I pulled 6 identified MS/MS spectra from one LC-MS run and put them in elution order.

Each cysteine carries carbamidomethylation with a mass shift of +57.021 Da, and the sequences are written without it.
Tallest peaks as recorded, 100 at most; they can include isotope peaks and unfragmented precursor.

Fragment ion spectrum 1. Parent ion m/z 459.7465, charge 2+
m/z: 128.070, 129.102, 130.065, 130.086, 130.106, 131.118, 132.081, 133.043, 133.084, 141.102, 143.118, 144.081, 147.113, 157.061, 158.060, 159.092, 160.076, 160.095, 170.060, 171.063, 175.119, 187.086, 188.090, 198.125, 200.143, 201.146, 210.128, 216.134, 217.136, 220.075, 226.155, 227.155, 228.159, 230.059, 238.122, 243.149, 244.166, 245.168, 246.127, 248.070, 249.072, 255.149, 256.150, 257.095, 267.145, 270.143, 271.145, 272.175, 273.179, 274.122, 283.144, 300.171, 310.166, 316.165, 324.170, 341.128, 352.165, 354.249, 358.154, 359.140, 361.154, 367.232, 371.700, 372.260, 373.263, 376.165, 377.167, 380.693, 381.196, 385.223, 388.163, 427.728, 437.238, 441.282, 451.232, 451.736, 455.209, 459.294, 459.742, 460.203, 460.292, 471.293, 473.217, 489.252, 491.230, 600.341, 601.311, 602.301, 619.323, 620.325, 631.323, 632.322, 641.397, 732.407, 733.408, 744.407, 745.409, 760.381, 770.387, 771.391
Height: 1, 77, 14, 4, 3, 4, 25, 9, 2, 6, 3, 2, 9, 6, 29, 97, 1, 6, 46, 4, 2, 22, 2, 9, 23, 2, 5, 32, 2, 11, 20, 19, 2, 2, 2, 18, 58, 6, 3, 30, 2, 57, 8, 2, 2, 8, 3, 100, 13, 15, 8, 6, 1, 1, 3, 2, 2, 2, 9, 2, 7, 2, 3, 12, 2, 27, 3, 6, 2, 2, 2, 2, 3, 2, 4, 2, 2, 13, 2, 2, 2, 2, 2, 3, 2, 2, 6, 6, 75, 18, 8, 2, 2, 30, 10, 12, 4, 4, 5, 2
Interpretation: WICSKPK [0.99]
Fragment annotation:
m/z 129.102: y1-H2O
m/z 130.086: y1-NH3
m/z 130.106: y1-H2O isotope
m/z 133.043: immonium C(cam)
m/z 147.113: y1
m/z 159.092: immonium W
m/z 160.095: immonium W isotope
m/z 226.155: y2-H2O
m/z 244.166: y2
m/z 245.168: y2 isotope
m/z 272.175: a2
m/z 273.179: a2 isotope
m/z 300.171: b2
m/z 310.166: y5 2+
m/z 354.249: y3-H2O
m/z 358.154: int(CSK-H2O)
m/z 361.154: int(ICS)
m/z 372.260: y3
m/z 373.263: y3 isotope
m/z 376.165: int(CSK)
m/z 377.167: int(CSK) isotope
m/z 441.282: y4-H2O
m/z 451.232: parent-NH3 2+
m/z 451.736: parent-NH3 2+ isotope
m/z 473.217: int(CSKP)
m/z 489.252: int(ICSK)
m/z 601.311: y5-H2O
m/z 602.301: y5-NH3
m/z 619.323: y5
m/z 620.325: y5 isotope
m/z 732.407: y6
m/z 733.408: y6 isotope

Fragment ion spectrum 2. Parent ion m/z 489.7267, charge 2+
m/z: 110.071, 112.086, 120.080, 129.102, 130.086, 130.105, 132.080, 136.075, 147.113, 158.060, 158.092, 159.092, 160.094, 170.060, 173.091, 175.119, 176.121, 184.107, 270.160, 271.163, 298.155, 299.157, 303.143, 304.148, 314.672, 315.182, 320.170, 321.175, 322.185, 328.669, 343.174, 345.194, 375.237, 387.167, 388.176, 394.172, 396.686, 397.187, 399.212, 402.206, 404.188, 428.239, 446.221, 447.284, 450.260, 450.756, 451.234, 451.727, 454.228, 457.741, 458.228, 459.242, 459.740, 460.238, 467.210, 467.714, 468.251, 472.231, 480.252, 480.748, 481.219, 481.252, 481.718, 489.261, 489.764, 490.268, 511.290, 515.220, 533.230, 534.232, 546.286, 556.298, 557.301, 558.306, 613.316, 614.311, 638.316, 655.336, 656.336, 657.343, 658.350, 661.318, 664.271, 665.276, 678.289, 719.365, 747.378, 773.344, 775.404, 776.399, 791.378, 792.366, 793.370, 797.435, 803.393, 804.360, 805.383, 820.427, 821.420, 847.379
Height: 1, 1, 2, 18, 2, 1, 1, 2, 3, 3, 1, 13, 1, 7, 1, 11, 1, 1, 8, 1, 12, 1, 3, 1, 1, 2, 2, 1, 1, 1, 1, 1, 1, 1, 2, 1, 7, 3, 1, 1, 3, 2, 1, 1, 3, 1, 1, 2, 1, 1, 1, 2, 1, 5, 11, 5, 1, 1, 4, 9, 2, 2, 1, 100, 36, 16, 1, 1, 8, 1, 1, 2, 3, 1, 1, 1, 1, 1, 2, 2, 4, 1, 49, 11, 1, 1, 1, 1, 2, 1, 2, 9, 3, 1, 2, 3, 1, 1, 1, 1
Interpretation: WKMENDR [0.95]
Fragment annotation:
m/z 112.086: immonium R-NH3
m/z 158.092: y1-NH3
m/z 159.092: immonium W
m/z 160.094: immonium W isotope
m/z 175.119: y1
m/z 176.121: y1 isotope
m/z 298.155: b2-NH3
m/z 299.157: b2-NH3 isotope
m/z 315.182: b2
m/z 388.176: y6-NH3 2+
m/z 396.686: y6 2+
m/z 397.187: y6 2+ isotope
m/z 404.188: y3
m/z 446.221: b3
m/z 515.220: y4-H2O
m/z 533.230: y4
m/z 534.232: y4 isotope
m/z 664.271: y5
m/z 665.276: y5 isotope
m/z 792.366: y6
m/z 793.370: y6 isotope

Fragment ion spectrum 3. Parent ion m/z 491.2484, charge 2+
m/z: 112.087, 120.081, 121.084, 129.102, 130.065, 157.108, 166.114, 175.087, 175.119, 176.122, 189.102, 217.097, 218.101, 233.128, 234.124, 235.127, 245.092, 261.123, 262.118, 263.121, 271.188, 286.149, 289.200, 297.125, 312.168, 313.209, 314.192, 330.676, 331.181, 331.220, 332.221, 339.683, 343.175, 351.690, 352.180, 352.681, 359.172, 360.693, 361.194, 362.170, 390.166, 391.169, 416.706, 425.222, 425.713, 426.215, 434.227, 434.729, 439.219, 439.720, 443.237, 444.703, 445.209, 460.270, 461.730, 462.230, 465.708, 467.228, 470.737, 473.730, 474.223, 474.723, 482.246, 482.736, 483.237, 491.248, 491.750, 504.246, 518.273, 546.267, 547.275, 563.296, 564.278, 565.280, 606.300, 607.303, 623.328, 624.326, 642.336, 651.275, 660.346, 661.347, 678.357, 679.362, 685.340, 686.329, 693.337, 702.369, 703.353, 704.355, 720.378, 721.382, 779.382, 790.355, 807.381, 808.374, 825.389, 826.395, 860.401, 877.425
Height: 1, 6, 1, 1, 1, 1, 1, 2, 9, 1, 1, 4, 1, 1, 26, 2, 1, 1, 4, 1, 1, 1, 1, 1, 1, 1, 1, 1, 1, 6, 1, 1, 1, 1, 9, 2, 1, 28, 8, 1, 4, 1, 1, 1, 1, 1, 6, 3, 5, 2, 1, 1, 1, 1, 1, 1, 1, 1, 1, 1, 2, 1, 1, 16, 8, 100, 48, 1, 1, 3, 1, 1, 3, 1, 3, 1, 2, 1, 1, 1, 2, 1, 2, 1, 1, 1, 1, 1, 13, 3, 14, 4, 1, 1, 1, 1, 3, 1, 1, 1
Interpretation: NFPYERR [0.99]
Fragment annotation:
m/z 112.087: immonium R-NH3
m/z 120.081: immonium F
m/z 121.084: immonium F isotope
m/z 157.108: y1-H2O
m/z 175.119: y1
m/z 176.122: y1 isotope
m/z 233.128: int(PY-CO)
m/z 234.124: a2
m/z 235.127: a2 isotope
m/z 245.092: b2-NH3
m/z 261.123: int(PY)
m/z 262.118: b2
m/z 263.121: b2 isotope
m/z 286.149: int(ER)
m/z 312.168: y4 2+
m/z 313.209: y2-H2O
m/z 314.192: y2-NH3
m/z 331.220: y2
m/z 332.221: y2 isotope
m/z 351.690: y5-H2O 2+
m/z 352.180: y5-NH3 2+
m/z 352.681: y5-NH3 2+ isotope
m/z 359.172: b3
m/z 360.693: y5 2+
m/z 361.194: y5 2+ isotope
m/z 390.166: int(PYE)
m/z 391.169: int(PYE) isotope
m/z 425.222: y6-H2O 2+
m/z 425.713: y6-NH3 2+
m/z 426.215: y6-NH3 2+ isotope
m/z 434.227: y6 2+
m/z 434.729: y6 2+ isotope
m/z 443.237: y3-NH3
m/z 482.246: parent-H2O 2+
m/z 482.736: parent-NH3 2+
m/z 483.237: parent-NH3 2+ isotope
m/z 491.248: parent 2+
m/z 491.750: parent 2+ isotope
m/z 546.267: int(PYER)
m/z 547.275: int(PYER) isotope
m/z 606.300: y4-NH3
m/z 607.303: y4-NH3 isotope
m/z 623.328: y4
m/z 624.326: y4 isotope
m/z 651.275: b5
m/z 702.369: y5-H2O
m/z 703.353: y5-NH3
m/z 704.355: y5-NH3 isotope
m/z 720.378: y5
m/z 721.382: y5 isotope
m/z 779.382: a6
m/z 790.355: b6-NH3
m/z 807.381: b6

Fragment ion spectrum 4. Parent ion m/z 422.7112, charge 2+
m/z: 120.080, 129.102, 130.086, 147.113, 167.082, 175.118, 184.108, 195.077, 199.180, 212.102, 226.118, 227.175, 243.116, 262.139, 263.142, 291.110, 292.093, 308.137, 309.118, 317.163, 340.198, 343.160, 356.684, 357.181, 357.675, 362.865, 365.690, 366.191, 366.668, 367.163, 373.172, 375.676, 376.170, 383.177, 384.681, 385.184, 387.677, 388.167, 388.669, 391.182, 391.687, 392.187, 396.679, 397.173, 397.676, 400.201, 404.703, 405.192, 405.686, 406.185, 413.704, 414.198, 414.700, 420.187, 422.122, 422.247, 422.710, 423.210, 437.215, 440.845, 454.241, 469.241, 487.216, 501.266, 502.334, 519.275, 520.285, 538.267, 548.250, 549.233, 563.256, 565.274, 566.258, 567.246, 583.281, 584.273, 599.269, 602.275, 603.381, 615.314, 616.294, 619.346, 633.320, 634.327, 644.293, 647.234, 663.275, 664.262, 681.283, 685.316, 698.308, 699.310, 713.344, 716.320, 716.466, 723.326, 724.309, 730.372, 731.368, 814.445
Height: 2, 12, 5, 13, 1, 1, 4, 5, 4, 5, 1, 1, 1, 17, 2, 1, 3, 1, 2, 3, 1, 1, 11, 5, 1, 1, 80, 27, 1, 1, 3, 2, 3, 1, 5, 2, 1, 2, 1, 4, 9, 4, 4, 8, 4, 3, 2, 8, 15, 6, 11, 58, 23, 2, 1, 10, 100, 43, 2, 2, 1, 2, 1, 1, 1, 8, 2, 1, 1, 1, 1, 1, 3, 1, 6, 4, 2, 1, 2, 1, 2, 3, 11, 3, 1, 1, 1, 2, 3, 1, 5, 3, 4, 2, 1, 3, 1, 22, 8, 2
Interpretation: NPNKEDK [0.99]
Fragment annotation:
m/z 129.102: y1-H2O
m/z 130.086: y1-NH3
m/z 147.113: y1
m/z 184.108: a2
m/z 195.077: b2-NH3
m/z 212.102: b2
m/z 262.139: y2
m/z 263.142: y2 isotope
m/z 308.137: b3-H2O
m/z 309.118: b3-NH3
m/z 317.163: y5 2+
m/z 340.198: int(PNK)
m/z 356.684: y6-H2O 2+
m/z 365.690: y6 2+
m/z 366.191: y6 2+ isotope
m/z 373.172: y3-H2O
m/z 391.182: y3
m/z 413.704: parent-H2O 2+
m/z 414.198: parent-NH3 2+
m/z 414.700: parent-NH3 2+ isotope
m/z 422.710: parent 2+
m/z 423.210: parent 2+ isotope
m/z 437.215: b4-NH3
m/z 454.241: b4
m/z 469.241: int(PNKE)
m/z 487.216: int(NKED)
m/z 501.266: y4-H2O
m/z 519.275: y4
m/z 565.274: b5-H2O
m/z 566.258: b5-NH3
m/z 583.281: b5
m/z 615.314: y5-H2O
m/z 616.294: y5-NH3
m/z 633.320: y5
m/z 634.327: y5 isotope
m/z 681.283: b6-NH3
m/z 698.308: b6
m/z 699.310: b6 isotope
m/z 713.344: y6-NH3
m/z 730.372: y6

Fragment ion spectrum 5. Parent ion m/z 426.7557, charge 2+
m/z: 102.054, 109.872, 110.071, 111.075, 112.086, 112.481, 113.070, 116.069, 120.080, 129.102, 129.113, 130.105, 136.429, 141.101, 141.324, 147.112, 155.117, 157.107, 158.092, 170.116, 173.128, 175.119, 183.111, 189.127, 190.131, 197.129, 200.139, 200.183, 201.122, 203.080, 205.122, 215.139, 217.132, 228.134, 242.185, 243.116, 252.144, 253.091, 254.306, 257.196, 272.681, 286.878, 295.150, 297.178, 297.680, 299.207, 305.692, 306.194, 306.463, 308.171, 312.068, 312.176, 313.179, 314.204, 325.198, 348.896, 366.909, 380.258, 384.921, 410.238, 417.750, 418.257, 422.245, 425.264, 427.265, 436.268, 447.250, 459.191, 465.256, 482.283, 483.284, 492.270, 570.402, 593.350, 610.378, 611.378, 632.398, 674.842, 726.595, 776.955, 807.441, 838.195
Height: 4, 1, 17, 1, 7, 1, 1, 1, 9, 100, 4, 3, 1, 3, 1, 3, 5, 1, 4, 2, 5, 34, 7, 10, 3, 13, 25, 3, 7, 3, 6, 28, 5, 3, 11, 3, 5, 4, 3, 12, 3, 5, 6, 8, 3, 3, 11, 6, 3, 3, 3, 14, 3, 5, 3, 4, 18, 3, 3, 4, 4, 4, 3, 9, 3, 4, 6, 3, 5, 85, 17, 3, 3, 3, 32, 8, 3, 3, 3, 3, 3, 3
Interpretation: ELKGLHR [0.95]
Fragment annotation:
m/z 102.054: a1
m/z 110.071: immonium H
m/z 111.075: immonium H isotope
m/z 112.086: immonium R-NH3
m/z 129.113: immonium R
m/z 157.107: y1-H2O
m/z 158.092: y1-NH3
m/z 175.119: y1
m/z 215.139: a2
m/z 242.185: int(LK)
m/z 295.150: y2-NH3
m/z 297.178: y5-NH3 2+
m/z 297.680: y5-NH3 2+ isotope
m/z 299.207: int(LKG)
m/z 305.692: y5 2+
m/z 306.194: y5 2+ isotope
m/z 308.171: int(GLH)
m/z 312.176: y2
m/z 313.179: y2 isotope
m/z 410.238: b4-H2O
m/z 417.750: parent-H2O 2+
m/z 436.268: int(KGLH)
m/z 465.256: y4-NH3
m/z 482.283: y4
m/z 483.284: y4 isotope
m/z 593.350: y5-NH3
m/z 610.378: y5
m/z 611.378: y5 isotope

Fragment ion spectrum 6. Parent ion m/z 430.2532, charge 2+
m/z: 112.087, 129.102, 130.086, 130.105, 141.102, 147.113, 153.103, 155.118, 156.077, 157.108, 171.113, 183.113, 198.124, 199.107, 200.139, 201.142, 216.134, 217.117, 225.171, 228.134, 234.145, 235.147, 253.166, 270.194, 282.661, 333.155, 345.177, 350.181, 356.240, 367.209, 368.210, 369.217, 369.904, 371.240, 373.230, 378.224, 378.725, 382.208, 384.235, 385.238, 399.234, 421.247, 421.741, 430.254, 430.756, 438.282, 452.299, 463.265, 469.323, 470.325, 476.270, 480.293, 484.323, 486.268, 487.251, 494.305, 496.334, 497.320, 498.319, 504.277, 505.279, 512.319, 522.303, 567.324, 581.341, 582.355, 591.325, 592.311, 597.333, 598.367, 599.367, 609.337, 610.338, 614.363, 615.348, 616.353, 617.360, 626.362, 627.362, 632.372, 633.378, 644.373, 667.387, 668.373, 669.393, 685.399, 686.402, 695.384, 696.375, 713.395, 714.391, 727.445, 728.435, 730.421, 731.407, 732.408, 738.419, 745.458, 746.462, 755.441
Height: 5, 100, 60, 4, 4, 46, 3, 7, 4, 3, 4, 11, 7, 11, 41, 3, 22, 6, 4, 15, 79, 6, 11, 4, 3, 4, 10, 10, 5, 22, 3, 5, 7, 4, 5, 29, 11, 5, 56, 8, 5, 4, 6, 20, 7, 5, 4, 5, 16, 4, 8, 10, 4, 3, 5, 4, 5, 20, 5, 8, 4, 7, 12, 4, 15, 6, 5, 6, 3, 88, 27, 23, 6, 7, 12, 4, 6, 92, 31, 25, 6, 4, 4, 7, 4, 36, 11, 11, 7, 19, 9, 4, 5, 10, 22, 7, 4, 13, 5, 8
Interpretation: NLRLESK [0.99]
Fragment annotation:
m/z 112.087: immonium R-NH3
m/z 129.102: y1-H2O
m/z 130.086: y1-NH3
m/z 130.105: y1-H2O isotope
m/z 147.113: y1
m/z 200.139: a2
m/z 201.142: a2 isotope
m/z 216.134: y2-H2O
m/z 217.117: y2-NH3
m/z 228.134: b2
m/z 234.145: y2
m/z 235.147: y2 isotope
m/z 270.194: int(LR)
m/z 345.177: y3-H2O
m/z 356.240: a3
m/z 367.209: b3-NH3
m/z 368.210: b3-NH3 isotope
m/z 373.230: y6 2+
m/z 384.235: b3
m/z 385.238: b3 isotope
m/z 399.234: int(RLE)
m/z 421.247: parent-H2O 2+
m/z 421.741: parent-NH3 2+
m/z 430.254: parent 2+
m/z 430.756: parent 2+ isotope
m/z 469.323: a4
m/z 470.325: a4 isotope
m/z 476.270: y4
m/z 480.293: b4-NH3
m/z 486.268: int(RLES)
m/z 497.320: b4
m/z 498.319: b4 isotope
m/z 512.319: int(LRLE)
m/z 598.367: a5
m/z 599.367: a5 isotope
m/z 609.337: b5-NH3
m/z 610.338: b5-NH3 isotope
m/z 614.363: y5-H2O
m/z 615.348: y5-NH3
m/z 616.353: y5-NH3 isotope
m/z 626.362: b5
m/z 627.362: b5 isotope
m/z 632.372: y5
m/z 633.378: y5 isotope
m/z 685.399: a6
m/z 686.402: a6 isotope
m/z 695.384: b6-H2O
m/z 713.395: b6
m/z 727.445: y6-H2O
m/z 728.435: y6-NH3
m/z 745.458: y6
m/z 746.462: y6 isotope

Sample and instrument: Sample conditions: run type: standard. Fragmentation mode: HCD. The sample consists of synthetic peptides.